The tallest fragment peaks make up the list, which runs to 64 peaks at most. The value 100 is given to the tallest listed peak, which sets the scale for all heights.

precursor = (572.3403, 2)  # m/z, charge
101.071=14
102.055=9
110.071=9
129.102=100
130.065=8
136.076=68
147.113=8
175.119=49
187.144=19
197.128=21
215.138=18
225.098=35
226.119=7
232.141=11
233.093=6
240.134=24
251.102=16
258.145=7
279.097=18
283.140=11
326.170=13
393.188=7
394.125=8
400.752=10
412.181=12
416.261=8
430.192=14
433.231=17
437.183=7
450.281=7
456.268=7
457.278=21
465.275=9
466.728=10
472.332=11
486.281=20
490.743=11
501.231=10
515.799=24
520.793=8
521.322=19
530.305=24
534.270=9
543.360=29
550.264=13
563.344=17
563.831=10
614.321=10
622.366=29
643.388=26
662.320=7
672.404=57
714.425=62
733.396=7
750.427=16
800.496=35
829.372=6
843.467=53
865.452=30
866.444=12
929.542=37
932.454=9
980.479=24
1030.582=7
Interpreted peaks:
102.055: immonium E
175.119: y1+
187.144: a2+
197.128: b2-H2O+
215.138: b2+
326.170: b3-H2O+
400.752: y7++
456.268: y8-H2O++
465.275: y8++
472.332: y4+
515.799: y9++
543.360: y5+
563.831: precursor-NH3++
672.404: y6+
800.496: y7+
929.542: y8+
1030.582: y9+
Proposed sequence: LTEKEAAIIR
Conf.: very strong, 99%
Other contenders: none
Chemical formula: C50H90N14O16
Monoisotopic mass: 1142.6659 Da
Error: +0.1 ppm
Intensity explained: 29%
Precursor neutral mass: 1142.666 Da

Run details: Enzymatic digestion was performed using trypsin. Fragmentation by HCD; spectra measured on Orbitrap Exploris 480.